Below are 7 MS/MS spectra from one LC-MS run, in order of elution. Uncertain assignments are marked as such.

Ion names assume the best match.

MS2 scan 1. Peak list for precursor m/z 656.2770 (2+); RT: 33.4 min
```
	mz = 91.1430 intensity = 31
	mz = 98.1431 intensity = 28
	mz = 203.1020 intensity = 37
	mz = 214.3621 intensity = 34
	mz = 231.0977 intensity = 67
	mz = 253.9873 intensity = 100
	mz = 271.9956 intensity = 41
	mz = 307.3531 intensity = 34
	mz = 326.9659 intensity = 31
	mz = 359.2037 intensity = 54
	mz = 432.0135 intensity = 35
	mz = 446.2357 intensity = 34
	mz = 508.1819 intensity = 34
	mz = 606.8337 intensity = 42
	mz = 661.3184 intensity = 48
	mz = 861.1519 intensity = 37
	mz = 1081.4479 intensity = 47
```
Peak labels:
359.2037 → y3 +PSR
446.2357 → y4 +S
1081.4479 → y10
231.0977 → b2 +TE
203.1020 → a2
Rank 1: TETGM[+15.9949]DTNSPSR
Est. probability: 0.90
PTMs: oxidation on M5; Elemental formula: C49H82N16O24S; Bonds covered: 3 of 11

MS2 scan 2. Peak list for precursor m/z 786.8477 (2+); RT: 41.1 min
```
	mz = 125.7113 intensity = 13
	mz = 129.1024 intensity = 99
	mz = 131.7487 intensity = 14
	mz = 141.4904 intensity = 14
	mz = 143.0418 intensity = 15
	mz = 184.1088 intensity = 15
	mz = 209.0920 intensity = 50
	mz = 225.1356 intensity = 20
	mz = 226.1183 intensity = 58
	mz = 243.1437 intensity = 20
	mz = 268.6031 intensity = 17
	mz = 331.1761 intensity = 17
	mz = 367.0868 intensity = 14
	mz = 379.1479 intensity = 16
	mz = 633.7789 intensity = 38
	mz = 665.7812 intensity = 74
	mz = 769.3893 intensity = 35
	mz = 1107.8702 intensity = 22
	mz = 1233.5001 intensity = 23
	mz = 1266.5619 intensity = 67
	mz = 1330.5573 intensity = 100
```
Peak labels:
1233.5001 → y13
1330.5573 → y14 +P
665.7812 → y14^2+
243.1437 → b2 +NK
633.7789 → y14-CH4SO^2+
225.1356 → b2-H2O
226.1183 → b2-NH3
Rank 1: NKPGGFSSM[+15.9949]GSMGSGR
Est. probability: 0.40
Lower-ranked matches: NKPGGFSSMGSM[+15.9949]GSGR (prob. 0.15)
Too few site-determining ions to place the modification firmly.

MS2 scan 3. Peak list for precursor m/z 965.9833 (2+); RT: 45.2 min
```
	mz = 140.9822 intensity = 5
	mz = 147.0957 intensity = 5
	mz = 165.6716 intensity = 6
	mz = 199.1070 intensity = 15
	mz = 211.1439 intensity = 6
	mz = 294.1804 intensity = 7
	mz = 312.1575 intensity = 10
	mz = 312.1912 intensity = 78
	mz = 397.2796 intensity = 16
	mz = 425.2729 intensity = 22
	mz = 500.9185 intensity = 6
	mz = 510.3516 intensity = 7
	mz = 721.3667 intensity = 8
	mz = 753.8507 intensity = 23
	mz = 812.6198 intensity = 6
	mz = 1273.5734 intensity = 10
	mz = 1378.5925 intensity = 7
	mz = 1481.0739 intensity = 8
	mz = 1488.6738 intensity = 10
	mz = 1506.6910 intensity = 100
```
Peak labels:
721.3667 → y6
1506.6910 → y13
753.8507 → y13^2+
199.1070 → b2 +TP
312.1912 → b3 +L
425.2729 → b4 +I
1488.6738 → y13-H2O
294.1804 → b3-H2O
397.2796 → a4
211.1439 → PL internal
Rank 1: TPLIPSDEKNDTKEESK
Est. probability: 0.90
PTMs: none; Elemental formula: C81H135N21O33; Bonds covered: 4 of 16

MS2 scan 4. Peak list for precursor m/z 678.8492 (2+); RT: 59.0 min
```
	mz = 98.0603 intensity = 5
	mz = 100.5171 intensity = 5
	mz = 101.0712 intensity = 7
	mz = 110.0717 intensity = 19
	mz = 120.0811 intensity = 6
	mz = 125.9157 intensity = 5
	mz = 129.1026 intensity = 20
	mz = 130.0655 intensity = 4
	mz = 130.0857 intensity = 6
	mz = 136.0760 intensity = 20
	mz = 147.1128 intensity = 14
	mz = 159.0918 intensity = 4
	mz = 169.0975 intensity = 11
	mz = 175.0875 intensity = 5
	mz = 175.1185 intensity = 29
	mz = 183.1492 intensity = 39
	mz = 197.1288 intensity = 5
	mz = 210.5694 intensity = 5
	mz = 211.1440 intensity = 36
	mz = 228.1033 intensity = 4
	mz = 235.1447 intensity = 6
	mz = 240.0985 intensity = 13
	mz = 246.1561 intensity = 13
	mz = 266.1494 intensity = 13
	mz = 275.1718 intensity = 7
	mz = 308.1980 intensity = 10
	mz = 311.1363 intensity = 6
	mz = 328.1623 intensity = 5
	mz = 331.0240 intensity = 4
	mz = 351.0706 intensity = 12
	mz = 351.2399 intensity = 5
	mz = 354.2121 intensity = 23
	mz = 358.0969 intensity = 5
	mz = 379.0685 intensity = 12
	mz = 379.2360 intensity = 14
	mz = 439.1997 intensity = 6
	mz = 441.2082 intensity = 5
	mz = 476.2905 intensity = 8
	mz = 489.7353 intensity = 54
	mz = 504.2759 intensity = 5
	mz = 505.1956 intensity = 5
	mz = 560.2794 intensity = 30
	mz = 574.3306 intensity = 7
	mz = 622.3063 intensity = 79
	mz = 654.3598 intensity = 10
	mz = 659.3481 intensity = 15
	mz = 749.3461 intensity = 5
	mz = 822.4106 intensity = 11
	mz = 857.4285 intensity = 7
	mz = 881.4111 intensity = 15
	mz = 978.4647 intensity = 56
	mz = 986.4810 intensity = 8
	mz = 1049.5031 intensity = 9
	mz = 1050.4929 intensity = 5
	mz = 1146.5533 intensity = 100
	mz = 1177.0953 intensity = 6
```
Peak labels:
175.1185 → y1 +R
881.4111 → y8
441.2082 → y8^2+
978.4647 → y9 +P
489.7353 → y9^2+
1049.5031 → y10 +A
1146.5533 → y11 +P
622.3063 → y12^2+ +P
211.1440 → b2 +LP
308.1980 → b3 +P
379.2360 → b4 +A
476.2905 → b5 +P
183.1492 → a2
351.2399 → a4
169.0975 → PA internal
266.1494 → PPA internal
101.0712 → immonium Q
136.0760 → immonium Y
Rank 1: LPPAPPQSGSSYR
Est. probability: 0.99
PTMs: none; Elemental formula: C60H93N17O19; Bonds covered: 6 of 12

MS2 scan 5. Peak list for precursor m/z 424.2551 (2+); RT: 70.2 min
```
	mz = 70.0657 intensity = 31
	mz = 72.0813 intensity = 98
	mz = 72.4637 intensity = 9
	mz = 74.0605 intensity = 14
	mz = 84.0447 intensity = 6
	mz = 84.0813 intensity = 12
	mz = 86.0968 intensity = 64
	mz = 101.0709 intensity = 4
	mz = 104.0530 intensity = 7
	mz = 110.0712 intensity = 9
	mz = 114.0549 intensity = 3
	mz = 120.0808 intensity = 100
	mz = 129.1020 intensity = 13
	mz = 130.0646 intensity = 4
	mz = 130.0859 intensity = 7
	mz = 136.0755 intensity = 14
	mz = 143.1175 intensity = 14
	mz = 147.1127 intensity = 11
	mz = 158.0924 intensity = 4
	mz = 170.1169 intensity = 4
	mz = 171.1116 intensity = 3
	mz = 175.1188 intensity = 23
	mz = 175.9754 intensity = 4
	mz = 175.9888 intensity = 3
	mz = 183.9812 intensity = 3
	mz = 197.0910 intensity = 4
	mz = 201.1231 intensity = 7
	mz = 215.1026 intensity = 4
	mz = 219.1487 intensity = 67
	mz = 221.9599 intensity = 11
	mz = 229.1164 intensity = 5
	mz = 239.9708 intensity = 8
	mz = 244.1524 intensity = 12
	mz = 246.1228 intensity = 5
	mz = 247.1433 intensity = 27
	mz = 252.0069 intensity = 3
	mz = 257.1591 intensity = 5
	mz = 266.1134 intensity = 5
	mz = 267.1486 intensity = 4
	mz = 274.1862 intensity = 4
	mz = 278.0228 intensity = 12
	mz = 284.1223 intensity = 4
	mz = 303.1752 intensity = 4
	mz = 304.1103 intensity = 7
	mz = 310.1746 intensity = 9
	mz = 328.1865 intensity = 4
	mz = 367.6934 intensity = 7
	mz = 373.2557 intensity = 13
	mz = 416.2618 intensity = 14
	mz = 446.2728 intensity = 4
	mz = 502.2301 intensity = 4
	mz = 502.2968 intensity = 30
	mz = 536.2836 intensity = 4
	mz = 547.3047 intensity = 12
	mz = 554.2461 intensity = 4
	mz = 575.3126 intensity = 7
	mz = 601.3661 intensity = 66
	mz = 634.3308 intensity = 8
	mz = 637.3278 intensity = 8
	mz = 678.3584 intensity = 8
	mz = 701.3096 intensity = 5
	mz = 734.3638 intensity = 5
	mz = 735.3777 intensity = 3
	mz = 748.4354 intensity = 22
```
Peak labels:
175.1188 → y1 +R
274.1862 → y2 +V
373.2557 → y3 +V
502.2968 → y4 +E
601.3661 → y5 +V
748.4354 → y6 +F
247.1433 → b2 +VF
158.0924 → y1-NH3
257.1591 → y2-NH3
219.1487 → a2
201.1231 → VE-CO internal
229.1164 → VE internal
310.1746 → VEV-H2O internal
328.1865 → VEV internal
72.0813 → immonium V
84.0447 → immonium E-H2O
120.0808 → immonium F
Rank 1: VFVEVVR
Est. probability: 0.99
PTMs: none; Elemental formula: C40H66N10O10; Bonds covered: 6 of 6

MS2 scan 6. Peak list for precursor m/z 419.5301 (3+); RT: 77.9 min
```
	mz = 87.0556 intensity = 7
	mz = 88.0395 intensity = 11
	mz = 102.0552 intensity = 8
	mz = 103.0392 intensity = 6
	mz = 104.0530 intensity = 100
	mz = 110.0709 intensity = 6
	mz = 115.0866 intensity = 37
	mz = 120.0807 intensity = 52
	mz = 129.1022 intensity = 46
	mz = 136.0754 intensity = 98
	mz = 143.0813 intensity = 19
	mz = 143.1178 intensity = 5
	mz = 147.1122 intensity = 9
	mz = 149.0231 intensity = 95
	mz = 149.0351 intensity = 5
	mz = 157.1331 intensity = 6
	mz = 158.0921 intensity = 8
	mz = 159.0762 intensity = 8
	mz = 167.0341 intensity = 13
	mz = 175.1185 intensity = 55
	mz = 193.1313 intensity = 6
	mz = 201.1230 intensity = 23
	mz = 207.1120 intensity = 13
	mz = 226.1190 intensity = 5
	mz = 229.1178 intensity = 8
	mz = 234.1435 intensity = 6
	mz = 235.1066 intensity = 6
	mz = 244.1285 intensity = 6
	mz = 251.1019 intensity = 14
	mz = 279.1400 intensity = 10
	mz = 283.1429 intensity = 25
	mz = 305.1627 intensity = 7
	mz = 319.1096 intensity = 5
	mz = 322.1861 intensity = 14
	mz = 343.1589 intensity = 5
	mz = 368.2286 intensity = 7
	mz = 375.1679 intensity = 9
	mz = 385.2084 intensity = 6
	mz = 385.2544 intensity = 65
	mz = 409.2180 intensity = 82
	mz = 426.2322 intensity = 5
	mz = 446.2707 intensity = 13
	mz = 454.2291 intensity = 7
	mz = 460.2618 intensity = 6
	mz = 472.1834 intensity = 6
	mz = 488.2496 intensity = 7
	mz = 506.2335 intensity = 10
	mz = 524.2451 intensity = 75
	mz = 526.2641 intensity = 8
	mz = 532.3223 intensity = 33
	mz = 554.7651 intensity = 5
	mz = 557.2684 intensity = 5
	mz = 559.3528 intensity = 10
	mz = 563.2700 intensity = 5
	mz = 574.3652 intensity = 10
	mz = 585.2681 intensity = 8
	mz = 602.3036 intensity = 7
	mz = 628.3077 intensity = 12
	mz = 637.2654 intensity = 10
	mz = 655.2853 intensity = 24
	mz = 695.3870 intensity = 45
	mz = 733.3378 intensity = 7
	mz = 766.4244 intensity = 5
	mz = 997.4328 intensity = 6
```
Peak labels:
175.1185 → y1 +R
322.1861 → y2 +F
409.2180 → y3 +S
524.2451 → y4 +D
655.2853 → y5 +M
997.4328 → y8 +DIN
563.2700 → y9^2+ +K
375.1679 → b3 +MKD
488.2496 → b4 +I
733.3378 → b6 +NM
158.0921 → y1-NH3
305.1627 → y2-NH3
506.2335 → y4-H2O
585.2681 → b5-NH3
343.1589 → DIN internal
87.0556 → immonium N
88.0395 → immonium D
104.0530 → immonium M
120.0807 → immonium F
Rank 1: MKDINMDSFR
Est. probability: 0.99
PTMs: none; Elemental formula: C52H85N15O17S2; Bonds covered: 9 of 9
Another precursor seems to contribute: AAYFPIR (2+), giving b2 143.0813, y3 385.2544, y4 532.3223, y5 695.3870, y6 766.4244

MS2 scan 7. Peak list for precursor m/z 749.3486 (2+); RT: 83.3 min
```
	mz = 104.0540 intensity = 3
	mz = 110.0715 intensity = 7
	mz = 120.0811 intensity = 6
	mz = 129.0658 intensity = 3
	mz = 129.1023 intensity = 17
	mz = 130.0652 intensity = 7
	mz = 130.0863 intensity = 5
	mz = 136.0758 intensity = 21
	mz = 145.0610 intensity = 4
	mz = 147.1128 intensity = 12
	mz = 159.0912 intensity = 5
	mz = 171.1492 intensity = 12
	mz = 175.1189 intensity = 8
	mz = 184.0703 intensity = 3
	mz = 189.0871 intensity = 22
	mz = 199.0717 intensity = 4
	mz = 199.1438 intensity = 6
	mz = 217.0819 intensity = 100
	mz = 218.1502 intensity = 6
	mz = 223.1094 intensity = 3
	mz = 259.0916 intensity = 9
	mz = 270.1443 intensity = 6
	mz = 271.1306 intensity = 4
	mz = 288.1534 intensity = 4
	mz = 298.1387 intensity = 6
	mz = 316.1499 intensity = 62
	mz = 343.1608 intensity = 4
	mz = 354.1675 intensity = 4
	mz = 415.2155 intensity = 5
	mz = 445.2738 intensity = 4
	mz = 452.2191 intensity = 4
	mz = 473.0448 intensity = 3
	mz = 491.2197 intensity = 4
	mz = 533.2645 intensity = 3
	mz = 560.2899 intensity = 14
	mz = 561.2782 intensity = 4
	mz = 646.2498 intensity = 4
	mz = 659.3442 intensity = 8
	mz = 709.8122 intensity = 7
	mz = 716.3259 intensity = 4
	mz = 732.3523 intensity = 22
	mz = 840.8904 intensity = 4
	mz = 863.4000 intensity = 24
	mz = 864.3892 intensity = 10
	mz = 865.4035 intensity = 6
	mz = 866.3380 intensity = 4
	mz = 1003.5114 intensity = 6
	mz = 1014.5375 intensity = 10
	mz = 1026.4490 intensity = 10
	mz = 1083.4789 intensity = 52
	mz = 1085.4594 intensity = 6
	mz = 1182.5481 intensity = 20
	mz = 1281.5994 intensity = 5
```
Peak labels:
147.1128 → y1 +K
218.1502 → y2 +A
445.2738 → y4 +NL
732.3523 → y7 +GDD
863.4000 → y8 +M
1026.4490 → y9 +Y
1083.4789 → y10 +G
1182.5481 → y11 +V
217.0819 → b2 +SE
316.1499 → b3 +V
415.2155 → b4 +V
129.1023 → y1-H2O
130.0863 → y1-NH3
199.0717 → b2-H2O
298.1387 → b3-H2O
189.0871 → a2
288.1534 → a3
171.1492 → VV-CO internal
199.1438 → VV internal
343.1608 → DNL internal
104.0540 → immonium M
136.0758 → immonium Y
Rank 1: SEVVGYMGDDNLAK
Est. probability: 0.99
PTMs: none; Elemental formula: C63H100N16O24S; Bonds covered: 9 of 13

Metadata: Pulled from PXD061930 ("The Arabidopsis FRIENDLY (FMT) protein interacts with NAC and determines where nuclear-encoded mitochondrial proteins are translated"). Derived from Arabidopsis thaliana. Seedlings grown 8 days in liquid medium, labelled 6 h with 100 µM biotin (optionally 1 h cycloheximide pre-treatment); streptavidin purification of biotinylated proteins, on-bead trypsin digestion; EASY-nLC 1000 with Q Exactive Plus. Sample details: material: seedlings; time: 8 days growth, 6 h biotin labelling; medium: liquid medium; extract: streptavidin-purified biotinylated proteins, on-bead trypsin digest. Digestion of the proteins employed trypsin. Instrument of acquisition: Q Exactive Plus.